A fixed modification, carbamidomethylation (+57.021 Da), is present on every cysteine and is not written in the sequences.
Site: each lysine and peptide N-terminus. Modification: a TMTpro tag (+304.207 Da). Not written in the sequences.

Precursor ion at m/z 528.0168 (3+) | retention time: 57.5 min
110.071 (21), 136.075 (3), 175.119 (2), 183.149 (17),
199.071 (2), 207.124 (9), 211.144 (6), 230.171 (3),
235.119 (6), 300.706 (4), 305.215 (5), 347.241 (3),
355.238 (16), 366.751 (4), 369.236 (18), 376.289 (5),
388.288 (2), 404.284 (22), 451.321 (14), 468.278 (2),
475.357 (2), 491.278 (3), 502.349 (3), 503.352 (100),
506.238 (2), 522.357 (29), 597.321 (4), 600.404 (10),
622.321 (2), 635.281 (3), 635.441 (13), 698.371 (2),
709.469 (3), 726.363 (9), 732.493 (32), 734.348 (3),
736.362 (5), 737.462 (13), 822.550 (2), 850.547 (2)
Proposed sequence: VVPHLPLAK
Confidence: 99%
Other contenders: -
PTMs: only the fixed ones
Elemental formula: C63[13C]14H130N14[15N]4O16
Calculated monoisotopic mass: 1581.0263 Da
Error: +1.4 ppm
Intensity explained: 82%
Bond coverage: 8 of 8
Residues the ladder does not order: none
Peaks accounted for: 451.321: y1 +K, 522.357: y2 +A, 635.441: y3 +L, 732.493: y4 +P, 366.751: y4^2, 404.284: b1 +V, 503.352: b2 +V, 600.404: b3 +P, 737.462: b4 +H, 369.236: b4^2, 850.547: b5 +L, 376.289: a1, 475.357: a2, 709.469: a4, 822.550: a5, 183.149: internal LP-CO, 207.124: internal PH-CO, 211.144: internal LP, 235.119: internal PH, 110.071: Imm-H, 305.215: tag ion

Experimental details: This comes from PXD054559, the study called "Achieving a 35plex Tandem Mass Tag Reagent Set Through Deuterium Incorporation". The sample was taken from Homo sapiens. The sample: material: cells. Digestion was done with trypsin. Precursors were fragmented using HCD.